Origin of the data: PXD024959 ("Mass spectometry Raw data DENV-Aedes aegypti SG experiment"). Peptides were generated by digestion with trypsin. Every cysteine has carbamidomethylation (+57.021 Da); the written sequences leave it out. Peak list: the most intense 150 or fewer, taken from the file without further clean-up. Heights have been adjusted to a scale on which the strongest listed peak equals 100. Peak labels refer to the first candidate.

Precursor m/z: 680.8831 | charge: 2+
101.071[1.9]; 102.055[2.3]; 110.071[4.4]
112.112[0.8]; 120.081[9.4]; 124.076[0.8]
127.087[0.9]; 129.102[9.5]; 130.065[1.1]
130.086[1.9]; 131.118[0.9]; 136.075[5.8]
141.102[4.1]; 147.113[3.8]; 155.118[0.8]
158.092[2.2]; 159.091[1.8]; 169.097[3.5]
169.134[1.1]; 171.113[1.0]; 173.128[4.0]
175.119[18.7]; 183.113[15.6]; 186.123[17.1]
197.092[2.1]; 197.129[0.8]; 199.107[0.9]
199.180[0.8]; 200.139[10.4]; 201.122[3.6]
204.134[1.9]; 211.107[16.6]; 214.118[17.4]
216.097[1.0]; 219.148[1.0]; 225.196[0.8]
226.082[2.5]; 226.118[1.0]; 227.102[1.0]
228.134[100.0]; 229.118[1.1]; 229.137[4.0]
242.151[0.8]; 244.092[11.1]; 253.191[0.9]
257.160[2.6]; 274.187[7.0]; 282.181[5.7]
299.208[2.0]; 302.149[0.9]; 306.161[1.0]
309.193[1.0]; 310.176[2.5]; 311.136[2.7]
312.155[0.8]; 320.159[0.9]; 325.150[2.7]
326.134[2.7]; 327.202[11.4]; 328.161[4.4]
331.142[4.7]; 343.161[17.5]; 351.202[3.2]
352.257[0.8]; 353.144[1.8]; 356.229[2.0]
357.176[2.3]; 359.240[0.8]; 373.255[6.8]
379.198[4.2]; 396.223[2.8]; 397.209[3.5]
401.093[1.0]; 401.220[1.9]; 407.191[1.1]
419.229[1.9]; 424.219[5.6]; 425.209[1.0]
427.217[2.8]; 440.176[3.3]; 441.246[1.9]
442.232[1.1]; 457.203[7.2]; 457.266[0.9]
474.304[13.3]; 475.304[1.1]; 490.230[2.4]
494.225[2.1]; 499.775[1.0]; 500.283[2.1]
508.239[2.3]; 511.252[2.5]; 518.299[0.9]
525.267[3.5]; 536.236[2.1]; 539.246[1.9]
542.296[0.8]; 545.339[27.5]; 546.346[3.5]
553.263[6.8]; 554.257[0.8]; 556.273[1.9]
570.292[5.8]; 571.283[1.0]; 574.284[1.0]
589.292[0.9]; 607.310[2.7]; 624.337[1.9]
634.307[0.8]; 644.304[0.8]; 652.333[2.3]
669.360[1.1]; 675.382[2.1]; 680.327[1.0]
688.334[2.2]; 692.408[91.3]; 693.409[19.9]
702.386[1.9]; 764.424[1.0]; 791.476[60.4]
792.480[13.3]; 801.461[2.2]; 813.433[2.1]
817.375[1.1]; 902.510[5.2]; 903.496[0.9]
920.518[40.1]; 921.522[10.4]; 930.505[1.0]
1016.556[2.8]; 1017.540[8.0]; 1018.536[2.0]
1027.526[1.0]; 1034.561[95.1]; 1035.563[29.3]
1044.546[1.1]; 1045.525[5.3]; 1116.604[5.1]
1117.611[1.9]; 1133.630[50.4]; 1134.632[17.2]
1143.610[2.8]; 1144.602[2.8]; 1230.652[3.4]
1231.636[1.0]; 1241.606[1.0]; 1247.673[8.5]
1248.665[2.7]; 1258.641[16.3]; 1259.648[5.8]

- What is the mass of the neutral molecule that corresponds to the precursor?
  Taking the proton mass 1.00728 off the m/z and then multiplying by 2 gives 1359.752 Da.

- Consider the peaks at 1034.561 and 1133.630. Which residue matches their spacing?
  It works out to 99.069, which fits valine (V) (residue mass 99.068).

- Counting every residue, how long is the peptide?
  Peptide length = 12 residues.

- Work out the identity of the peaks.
  y1 +R at 175.12, y2 +V at 274.19, y3 +V at 373.26, y4 +T at 474.30, y5 +A at 545.34, y6 +F at 692.41, y7 +V at 791.48, y8 +E at 920.52, y9 +N at 1034.56, y10 +V at 1133.63, y11 +N at 1247.67, y11^2 at 624.34, b2 +IN at 228.13, b3 +V at 327.20, b4 +N at 441.25, b5 +E at 570.29, b6 +V at 669.36, y1-17 at 158.09, y2-17 at 257.16, y3-17 at 356.23, y6-17 at 675.38, y8-18 at 902.51, y8-17 at 903.50, y9-18 at 1016.56, y9-17 at 1017.54, y10-17 at 1116.60, y11-17 at 1230.65, b2-17 at 211.11, b3-18 at 309.19, b3-17 at 310.18, b4-17 at 424.22, b5-17 at 553.26, b6-17 at 652.33, a2 at 200.14, a3 at 299.21, a5 at 542.30, TV-28 internal at 173.13, TV-18 internal at 183.11, NV-28 internal at 186.12, TV internal at 201.12, NV internal at 214.12, NE-28 internal at 216.10, NE-18 internal at 226.08, EV internal at 229.12, NE internal at 244.09, FAT-18 internal at 302.15, FAT internal at 320.16, VNE-18 internal at 325.15, NVN internal at 328.16, VNE internal at 343.16, VFAT internal at 419.23, VNEV internal at 442.23, NVNE internal at 457.20, NEVF internal at 490.23, imm E at 102.06, imm F at 120.08, b2+i at 229.14, y4+i at 475.30, y5+i at 546.35, y6+i at 693.41, y7+i at 792.48, y8+i at 921.52, y9-17+i at 1018.54, y9+i at 1035.56, y10-17+i at 1117.61, y10+i at 1134.63

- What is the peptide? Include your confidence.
  INVNEVFATVVR - 99%

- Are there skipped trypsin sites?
  Missed sites: 0.

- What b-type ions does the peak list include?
  b2, b3, b4, b5 and b6.

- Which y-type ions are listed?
  y1, y2, y3, y4, y5, y6, y7, y8, y9, y10 and y11.